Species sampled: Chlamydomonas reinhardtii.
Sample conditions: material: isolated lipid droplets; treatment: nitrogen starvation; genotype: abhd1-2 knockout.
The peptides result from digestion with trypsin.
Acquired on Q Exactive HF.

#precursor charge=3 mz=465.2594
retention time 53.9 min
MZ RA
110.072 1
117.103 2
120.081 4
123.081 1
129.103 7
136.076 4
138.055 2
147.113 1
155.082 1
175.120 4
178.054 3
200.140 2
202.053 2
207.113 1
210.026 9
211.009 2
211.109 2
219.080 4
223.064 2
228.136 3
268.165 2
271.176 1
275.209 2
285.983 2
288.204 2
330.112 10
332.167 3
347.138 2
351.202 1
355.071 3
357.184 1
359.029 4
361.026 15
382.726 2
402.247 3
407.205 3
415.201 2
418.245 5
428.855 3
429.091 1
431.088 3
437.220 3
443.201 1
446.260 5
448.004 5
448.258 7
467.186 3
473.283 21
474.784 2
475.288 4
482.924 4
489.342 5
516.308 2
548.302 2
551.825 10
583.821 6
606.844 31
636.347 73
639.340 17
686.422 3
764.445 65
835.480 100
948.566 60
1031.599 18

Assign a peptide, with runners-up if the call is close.
VQAM(+15.99)IAKYANLR [0.99]

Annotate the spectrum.
175.120 y(1), 288.204 y(2), 402.247 y(3), 473.283 y(4), 636.347 y(5), 764.445 y(6), 382.726 y(6)(2+), 835.480 y(7), 418.245 y(7)(2+), 948.566 y(8), 474.784 y(8)(2+), 548.302 y(9)(2+), 583.821 y(10)(2+), 228.136 b(2), 1031.599 y(9)-64, 516.308 y(9)-64(2+), 551.825 y(10)-64(2+), 639.340 y(11)-17(2+), 211.109 b(2)-17, 200.140 a(2), 271.176 a(3), 219.080 int. AM(+15.99), 332.167 int. AM(+15.99)I, 347.138 int. QAM(+15.99), 136.076 immonium Y

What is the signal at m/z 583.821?
The identity of the m/z 583.821 peak is y(10)(2+): the last 10 residues (AMIAKYANLR), charge 2+.

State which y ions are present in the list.
y1, y2, y3, y4, y5, y6, y7, y8, y9 and y10.